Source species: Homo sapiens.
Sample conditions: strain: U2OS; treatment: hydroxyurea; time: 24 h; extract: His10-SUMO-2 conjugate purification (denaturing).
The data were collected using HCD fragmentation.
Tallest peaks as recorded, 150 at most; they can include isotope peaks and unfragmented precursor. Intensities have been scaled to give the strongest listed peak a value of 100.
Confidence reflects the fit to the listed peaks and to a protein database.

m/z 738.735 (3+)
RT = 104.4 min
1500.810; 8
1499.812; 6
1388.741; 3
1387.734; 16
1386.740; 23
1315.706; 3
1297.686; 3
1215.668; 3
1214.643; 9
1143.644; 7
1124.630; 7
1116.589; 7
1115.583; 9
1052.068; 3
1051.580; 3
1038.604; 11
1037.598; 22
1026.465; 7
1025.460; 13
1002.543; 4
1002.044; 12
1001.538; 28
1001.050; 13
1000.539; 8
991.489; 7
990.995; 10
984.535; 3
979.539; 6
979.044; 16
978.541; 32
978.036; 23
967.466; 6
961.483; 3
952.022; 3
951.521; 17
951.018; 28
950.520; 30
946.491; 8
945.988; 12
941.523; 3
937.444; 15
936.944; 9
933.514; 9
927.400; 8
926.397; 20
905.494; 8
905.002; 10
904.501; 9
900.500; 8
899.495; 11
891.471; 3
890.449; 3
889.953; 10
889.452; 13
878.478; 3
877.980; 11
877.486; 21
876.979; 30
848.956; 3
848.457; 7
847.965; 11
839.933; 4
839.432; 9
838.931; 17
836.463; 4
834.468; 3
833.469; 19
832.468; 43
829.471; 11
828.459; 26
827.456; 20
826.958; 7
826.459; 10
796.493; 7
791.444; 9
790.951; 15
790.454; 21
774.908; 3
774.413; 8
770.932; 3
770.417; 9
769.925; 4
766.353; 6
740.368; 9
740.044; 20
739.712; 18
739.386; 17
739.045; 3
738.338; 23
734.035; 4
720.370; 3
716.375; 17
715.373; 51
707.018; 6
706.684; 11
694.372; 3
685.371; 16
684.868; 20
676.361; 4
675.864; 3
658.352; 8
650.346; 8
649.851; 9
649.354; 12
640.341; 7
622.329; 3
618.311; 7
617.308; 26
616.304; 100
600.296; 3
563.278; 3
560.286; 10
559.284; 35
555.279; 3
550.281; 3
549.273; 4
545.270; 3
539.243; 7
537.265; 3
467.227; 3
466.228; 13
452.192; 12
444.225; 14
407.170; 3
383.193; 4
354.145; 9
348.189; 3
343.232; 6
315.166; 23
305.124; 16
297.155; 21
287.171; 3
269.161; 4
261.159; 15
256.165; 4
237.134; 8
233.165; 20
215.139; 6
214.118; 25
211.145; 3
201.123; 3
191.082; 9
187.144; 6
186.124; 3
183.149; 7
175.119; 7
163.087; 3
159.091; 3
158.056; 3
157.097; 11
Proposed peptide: (+43.01)-GLTFTLRPGEVTALVGPNGSGK
ID confidence: very high
Elemental formula: C97H160N28O31
Backbone bonds with an ion: 14 of 21
Order not shown by the fragments: G1-L2, F4-T5, P8-E10, G19-K22
Peaks accounted for: 616.304 (y(7)+), 715.373 (y(8)+), 832.468 (b(7)+), 559.284 (y(6)+), 950.520 (y(19)++), 876.979 (b(17)++), 951.018 (y(19)++ iso1), 617.308 (y(7)+ iso1), 828.459 (y(9)+), 214.118 (b(2)+), 315.166 (b(3)+), 1386.740 (b(13)+), 297.155 (b(3)-H2O+), 877.486 (b(17)++ iso1), 684.868 (b(13)-H2O++), 833.469 (b(7)+ iso1), 716.375 (y(8)+ iso1), 951.521 (y(19)++ iso2), 685.371 (b(13)-H2O++ iso1), 1387.734 (b(13)+ iso1), 444.225 (b(4)-H2O+), 1001.050 (y(20)++), 649.354 (b(12)-H2O++), 899.495 (y(10)+), 157.097 (VG internal), 826.459 (y(17)++), 560.286 (y(6)+ iso1), 649.851 (b(12)-H2O++ iso1), 1214.643 (b(11)+), 1115.583 (b(10)+), 658.352 (b(12)++), 1500.810 (b(14)+ iso1), 1000.539 (y(11)+), 900.500 (y(10)+ iso1), 650.346 (b(12)-H2O++ iso2), 826.958 (y(17)++ iso1), 618.311 (y(7)+ iso2), 1116.589 (b(10)+ iso1), 215.139 (LT internal), 187.144 (LT-CO internal), 1499.812 (b(14)+), 383.193 (PGEV internal), 676.361 (b(6)+), 769.925 (y(16)++), 1388.741 (b(13)+ iso2), 952.022 (y(19)++ iso3), 555.279 (PGEVTA internal), 1315.706 (b(12)+), 186.124 (a(2)+), 287.171 (a(3)+), 201.123 (VT internal), 1297.686 (b(12)-H2O+), 563.278 (b(5)+), 834.468 (b(7)+ iso2), 545.270 (b(5)-H2O+), 348.189 (y(4)+), 941.523 (y(19)-H2O++)